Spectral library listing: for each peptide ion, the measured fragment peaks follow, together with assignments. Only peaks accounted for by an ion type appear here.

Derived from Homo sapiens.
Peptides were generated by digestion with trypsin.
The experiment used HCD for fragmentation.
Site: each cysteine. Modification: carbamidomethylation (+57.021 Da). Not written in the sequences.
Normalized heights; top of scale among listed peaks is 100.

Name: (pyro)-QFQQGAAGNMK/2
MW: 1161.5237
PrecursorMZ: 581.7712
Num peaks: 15
231.113 37 a2
257.124 10 internal QGA
259.108 24 b2
278.153 15 y2
387.167 53 b3
392.197 7 y3
404.192 11 internal FQQ
449.218 35 y4
520.256 44 y5
555.220 9 b5-NH3
572.247 36 b5
591.292 21 y6
648.314 100 y7
759.345 35 y8-NH3
776.373 25 y8
Est. probability: 99%

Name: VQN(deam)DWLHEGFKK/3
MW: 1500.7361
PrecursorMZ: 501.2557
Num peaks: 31
101.072 13 imm(Q)
102.056 10 imm(E)
110.072 41 imm(H)
120.082 54 imm(F)
129.103 100 y1-H2O
130.087 37 y1-NH3
147.114 67 y1
159.093 50 imm(W)
211.109 16 b2-NH3
228.136 21 b2
244.095 8 internal QN(deam)
251.152 7 internal LH
275.210 10 y2
359.121 7 internal QN(deam)D
373.204 9 y6++
417.143 12 internal N(deam)DW
429.748 6 y7++
471.202 6 internal HEGF
479.301 17 y4
522.788 18 y8++
580.302 13 y9++
608.344 22 y5
628.809 6 y10-H2O++
629.309 8 y10-NH3++
637.816 42 y10++
692.841 24 y11-H2O++
693.334 61 y11-NH3++
701.847 15 y11++
745.404 46 y6
858.490 24 y7
1044.565 7 y8
Est. probability: 99%